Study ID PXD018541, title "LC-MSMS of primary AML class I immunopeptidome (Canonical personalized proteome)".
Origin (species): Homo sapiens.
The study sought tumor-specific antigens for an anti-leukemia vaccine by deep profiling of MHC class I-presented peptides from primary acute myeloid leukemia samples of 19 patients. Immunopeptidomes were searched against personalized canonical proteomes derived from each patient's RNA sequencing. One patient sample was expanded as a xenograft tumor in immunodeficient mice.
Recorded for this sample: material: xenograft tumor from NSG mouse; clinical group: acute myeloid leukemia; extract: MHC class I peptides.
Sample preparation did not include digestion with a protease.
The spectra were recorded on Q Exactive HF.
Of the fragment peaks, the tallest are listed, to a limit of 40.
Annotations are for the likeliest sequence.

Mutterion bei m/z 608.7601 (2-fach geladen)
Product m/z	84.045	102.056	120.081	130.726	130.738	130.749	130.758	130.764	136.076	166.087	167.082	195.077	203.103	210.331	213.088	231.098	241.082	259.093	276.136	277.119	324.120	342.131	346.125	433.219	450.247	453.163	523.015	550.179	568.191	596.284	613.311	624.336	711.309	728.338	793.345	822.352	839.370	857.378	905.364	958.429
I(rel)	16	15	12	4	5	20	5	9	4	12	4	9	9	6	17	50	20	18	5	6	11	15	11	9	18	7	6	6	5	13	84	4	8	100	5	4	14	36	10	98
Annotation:
166.087: y1 +F
450.247: y3 +RQ
613.311: y4 +Y
728.338: y5 +D
857.378: y6 +E
958.429: y7 +T
259.093: b2 +EE
276.136: y2-H2O
277.119: y2-NH3
433.219: y3-NH3
596.284: y4-NH3
711.309: y5-NH3
839.370: y6-H2O
241.082: b2-H2O
342.131: b3-H2O
905.364: b7-H2O
102.056: a1
231.098: a2
346.125: int. TED
84.045: Imm-E-H2O
120.081: Imm-F
136.076: Imm-Y
First choice: EETEDYRQF (confident, 99%)
Modified residues: none; Theoretical neutral mass: 1215.5044 Da; Mass error: +1.0 ppm; Explained intensity: 81%; Bond coverage: 6 of 8; Organism: Homo sapiens; Order not fixed by the main ion series: R7-Q8